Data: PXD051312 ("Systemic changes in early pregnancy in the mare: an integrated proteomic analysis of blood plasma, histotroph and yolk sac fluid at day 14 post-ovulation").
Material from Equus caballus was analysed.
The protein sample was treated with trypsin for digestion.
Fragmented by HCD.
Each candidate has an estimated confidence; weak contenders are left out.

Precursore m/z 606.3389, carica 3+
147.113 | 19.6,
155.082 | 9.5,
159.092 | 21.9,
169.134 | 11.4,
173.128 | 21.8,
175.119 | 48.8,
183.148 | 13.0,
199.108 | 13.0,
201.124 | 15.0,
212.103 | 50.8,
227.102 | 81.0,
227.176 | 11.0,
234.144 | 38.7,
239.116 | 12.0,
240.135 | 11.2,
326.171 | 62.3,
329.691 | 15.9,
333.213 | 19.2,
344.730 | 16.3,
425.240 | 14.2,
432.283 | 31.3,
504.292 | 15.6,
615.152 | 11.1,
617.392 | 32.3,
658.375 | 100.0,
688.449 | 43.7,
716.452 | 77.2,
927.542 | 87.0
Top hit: FSIRLVPNMTPEVVSK [0.99]
Formula: C82H137N21O23S
Precursor error: +1.7 ppm
Matched intensity: 78%
Bonds covered: 8 of 15
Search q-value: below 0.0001
Stretches of unproven order: F1-R4, L5-V6, P7-N8, M9-T10, P11-E12
Fragment annotation: 658.375 is y6; 927.542 is b8; 227.102 is internal PE; 716.452 is b6; 326.171 is internal PEV; 212.103 is internal PN; 688.449 is a6; 234.144 is y2; 432.283 is y4; 173.128 is internal SI-CO; 147.113 is y1; 333.213 is y3; 329.691 is y6++; 504.292 is b4; 201.124 is internal SI; 425.240 is internal PEVV; 199.108 is internal TP